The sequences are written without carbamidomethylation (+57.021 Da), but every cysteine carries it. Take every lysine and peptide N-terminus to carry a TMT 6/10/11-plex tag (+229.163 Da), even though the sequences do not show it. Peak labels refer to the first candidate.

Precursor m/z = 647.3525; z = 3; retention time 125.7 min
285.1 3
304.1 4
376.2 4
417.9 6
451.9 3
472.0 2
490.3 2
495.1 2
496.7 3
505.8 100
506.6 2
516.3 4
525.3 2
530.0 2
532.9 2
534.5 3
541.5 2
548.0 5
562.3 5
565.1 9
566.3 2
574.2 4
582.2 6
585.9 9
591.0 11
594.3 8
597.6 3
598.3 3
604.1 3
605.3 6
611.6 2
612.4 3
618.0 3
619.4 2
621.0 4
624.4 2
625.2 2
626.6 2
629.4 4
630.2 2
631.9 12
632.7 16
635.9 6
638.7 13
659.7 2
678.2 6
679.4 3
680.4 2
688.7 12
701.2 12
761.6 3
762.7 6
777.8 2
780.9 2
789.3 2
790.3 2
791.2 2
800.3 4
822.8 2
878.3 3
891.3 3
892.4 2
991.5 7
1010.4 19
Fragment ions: 304.1 -> y2, 376.2 -> a2, 565.1 -> y5, 631.9 -> b10²⁺, 678.2 -> y6, 688.7 -> b11²⁺, 789.3 -> b6, 891.3 -> y8, 892.4 -> y8 isotope
Proposed sequence: SSSGLQIFNVLFGGER [highly likely, 90%]
Formula: C84[13C]4H139N22[15N]O26
Calculated monoisotopic mass: 1939.0366 Da
Share of listed intensity explained: 14%
Cleavages seen: 5 of 15
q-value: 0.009
Order not shown by the fragments: S1-Q6, I7-F8, N9-V10, F12-G14, E15-R16

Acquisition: The specimen is from Mus musculus. Conditions of this sample: material: jejunal tissue. The sample was digested using trypsin. Data were collected with CID fragmentation on Orbitrap Fusion Lumos. Fragment m/z values are accurate only to about 0.5.